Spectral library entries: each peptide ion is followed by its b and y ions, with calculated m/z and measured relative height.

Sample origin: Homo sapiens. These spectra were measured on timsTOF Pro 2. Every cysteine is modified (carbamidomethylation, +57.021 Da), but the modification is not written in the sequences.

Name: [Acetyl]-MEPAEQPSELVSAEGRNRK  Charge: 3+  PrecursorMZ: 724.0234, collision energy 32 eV
303.101 37 b2
400.154 58 b3
471.191 34 b4
600.233 29 b5
673.363 71 y12++
721.889 70 y13++
785.918 94 y14++
850.440 100 y15++
885.958 30 y16++
934.485 56 y17++
999.006 58 y18++
1016.560 29 y9

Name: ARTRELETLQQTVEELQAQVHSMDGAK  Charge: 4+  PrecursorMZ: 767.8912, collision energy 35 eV
522.251 63 y10++
663.860 100 b11++
707.343 57 y13++
745.330 63 y7
828.439 59 b14++
844.398 40 y8
949.503 97 b16++
972.457 77 y9
1043.494 68 y10

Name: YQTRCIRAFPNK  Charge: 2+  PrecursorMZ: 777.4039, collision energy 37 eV
358.208 100 y3
505.277 97 y4
549.278 74 b4
732.415 71 y6
822.393 59 b6
1005.530 57 y8

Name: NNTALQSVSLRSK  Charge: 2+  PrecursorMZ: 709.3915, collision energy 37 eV
503.330 100 y4
590.362 31 y5
776.462 39 y7
904.521 46 y8
915.453 67 b9
1017.605 43 y9
1088.642 59 y10
1189.690 37 y11
1303.733 62 y12

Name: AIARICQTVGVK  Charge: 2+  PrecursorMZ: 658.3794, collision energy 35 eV
303.203 91 y3
402.271 82 y4
503.319 47 y5
525.351 57 b5
791.408 71 y7
813.440 65 b7
904.492 52 y8
914.488 56 b8
1013.556 65 b9
1070.578 100 b10
1169.646 71 b11